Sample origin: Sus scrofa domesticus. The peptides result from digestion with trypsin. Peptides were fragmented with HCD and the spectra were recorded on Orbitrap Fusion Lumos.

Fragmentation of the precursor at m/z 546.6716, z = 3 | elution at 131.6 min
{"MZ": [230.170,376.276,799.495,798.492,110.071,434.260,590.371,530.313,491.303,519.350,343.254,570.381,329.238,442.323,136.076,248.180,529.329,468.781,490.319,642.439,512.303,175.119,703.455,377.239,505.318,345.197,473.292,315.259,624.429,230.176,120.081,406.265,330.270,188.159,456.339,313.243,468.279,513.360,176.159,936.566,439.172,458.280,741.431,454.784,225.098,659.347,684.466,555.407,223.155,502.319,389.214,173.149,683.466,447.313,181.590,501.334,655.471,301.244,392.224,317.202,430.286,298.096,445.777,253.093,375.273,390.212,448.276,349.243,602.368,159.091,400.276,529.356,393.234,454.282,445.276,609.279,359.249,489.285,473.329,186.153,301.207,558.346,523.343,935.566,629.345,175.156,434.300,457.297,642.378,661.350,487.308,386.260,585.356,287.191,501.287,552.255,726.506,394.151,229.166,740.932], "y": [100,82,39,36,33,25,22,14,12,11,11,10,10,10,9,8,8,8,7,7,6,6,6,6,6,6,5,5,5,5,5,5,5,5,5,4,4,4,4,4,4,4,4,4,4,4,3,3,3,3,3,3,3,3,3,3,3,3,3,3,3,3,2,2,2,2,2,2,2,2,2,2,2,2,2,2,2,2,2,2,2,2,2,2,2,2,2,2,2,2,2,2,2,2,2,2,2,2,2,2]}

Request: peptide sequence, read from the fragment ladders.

Since the precursor at m/z 546.6716 has charge 3+, its neutral mass is 1636.993 Da.

y series, reading in from the C-terminus, initial value water plus a proton (19.018):
y1 376.276: +357.258 = K(+229.16)
y2 491.303: +115.027 = D
y3 590.371: +99.068 = V
y4 703.455: +113.084 = L/I
Spacing between the final y ion and MH+: 934.55 = an unassigned stretch

b ions, from the N-terminus, starting at a proton (1.007):
b1 343.254: +342.247 = L/I with the terminal +229.16
b2 456.339: +113.085 = L/I
b3 513.360: +57.021 = G
b4 570.381: +57.021 = G
b5 683.466: +113.085 = L/I
b6 798.492: +115.026 = D

Between the cleavages of b 798.492 and y 703.455, by the precursor mass: 137.06 = H

The sequence assigned to this spectrum is (tmt)-LLGGLDHIVDK(tmt), and its computed mass is 1636.992 Da. Caveat: nothing in these steps tells L from I.

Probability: 99%
Identified fragments:
imm. H: 110.071
intact tag: 230.170
a1: 315.259
b1: 343.254
y1-NH3: 359.249
y1: 376.276
b2: 456.339
b7++: 468.279
y2-H2O: 473.292
y2: 491.303
b3: 513.360
b4: 570.381
y3: 590.371
a5: 655.471
b5: 683.466
y4: 703.455
b6: 798.492